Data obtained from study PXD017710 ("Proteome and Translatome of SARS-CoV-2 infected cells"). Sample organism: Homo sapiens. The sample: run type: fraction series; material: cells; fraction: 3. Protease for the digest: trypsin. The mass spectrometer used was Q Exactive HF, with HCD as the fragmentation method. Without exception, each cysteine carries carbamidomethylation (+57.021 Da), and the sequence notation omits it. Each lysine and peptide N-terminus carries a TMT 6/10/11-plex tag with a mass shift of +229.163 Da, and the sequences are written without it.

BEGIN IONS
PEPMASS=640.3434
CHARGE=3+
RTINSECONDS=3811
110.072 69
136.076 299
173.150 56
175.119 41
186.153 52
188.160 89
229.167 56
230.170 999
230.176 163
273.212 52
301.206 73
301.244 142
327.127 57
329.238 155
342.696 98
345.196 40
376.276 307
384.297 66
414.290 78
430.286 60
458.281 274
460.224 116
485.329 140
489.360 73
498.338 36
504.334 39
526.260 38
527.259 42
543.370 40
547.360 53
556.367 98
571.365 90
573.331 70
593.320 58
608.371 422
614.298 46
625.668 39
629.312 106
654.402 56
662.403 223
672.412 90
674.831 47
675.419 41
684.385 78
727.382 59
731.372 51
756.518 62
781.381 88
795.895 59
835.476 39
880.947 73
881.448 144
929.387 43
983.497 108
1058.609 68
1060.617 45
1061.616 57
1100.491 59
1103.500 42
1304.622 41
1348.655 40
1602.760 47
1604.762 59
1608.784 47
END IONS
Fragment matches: y1 376.276; y2 504.334; y4 662.403; y7 983.497; y10 1348.655; y10^2 674.831; y11^2 731.372; y12^2 795.895; b1 329.238; b2 458.281; b3 571.365; b4 672.412; b5 835.476; b4-H2O 654.402; a1 301.244; a2 430.286; a3 543.370; immonium Y 136.076; whole tag 230.170
Top candidate: VEITYTPSDGTQK plus a sodium ion in place of a proton (+21.982 Da), site not determined
Confidence: fairly high
Protein match: Isocitrate dehydrogenase [NADP] cytoplasmic (IDH1, O75874)
Location: 152-164
Species: Homo sapiens